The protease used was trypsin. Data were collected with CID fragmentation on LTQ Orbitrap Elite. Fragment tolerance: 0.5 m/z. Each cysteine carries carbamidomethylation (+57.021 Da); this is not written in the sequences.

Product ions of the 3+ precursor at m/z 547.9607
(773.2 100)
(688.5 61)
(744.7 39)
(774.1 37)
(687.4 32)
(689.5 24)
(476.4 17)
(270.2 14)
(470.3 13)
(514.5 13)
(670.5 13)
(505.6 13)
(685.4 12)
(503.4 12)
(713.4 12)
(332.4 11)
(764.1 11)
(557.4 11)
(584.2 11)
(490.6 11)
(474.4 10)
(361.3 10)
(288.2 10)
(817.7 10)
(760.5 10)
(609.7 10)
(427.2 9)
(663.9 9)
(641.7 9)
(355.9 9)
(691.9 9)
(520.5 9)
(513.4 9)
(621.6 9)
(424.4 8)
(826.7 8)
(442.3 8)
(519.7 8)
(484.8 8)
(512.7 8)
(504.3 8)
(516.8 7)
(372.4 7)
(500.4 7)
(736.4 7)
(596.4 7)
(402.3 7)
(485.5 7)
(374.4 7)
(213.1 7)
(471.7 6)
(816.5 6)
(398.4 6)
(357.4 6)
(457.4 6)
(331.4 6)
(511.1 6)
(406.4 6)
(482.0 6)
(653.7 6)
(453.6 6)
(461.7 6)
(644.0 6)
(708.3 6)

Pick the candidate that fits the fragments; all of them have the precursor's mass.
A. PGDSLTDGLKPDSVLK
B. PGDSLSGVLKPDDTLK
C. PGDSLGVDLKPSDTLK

B.

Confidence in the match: confident
Fragment assignments: {"270.2": "b3", "361.3": "y3", "442.3": "a5", "470.3": "b5", "476.4": "y4", "557.4": "b6", "584.2": "b12++", "596.4": "b7-H2O", "641.7": "b13++", "687.4": "y13++", "688.5": "y6", "689.5": "y6 M+1", "691.9": "b14++", "713.4": "b8", "744.7": "y14++", "773.2": "y15++", "816.5": "y7", "826.7": "b9"}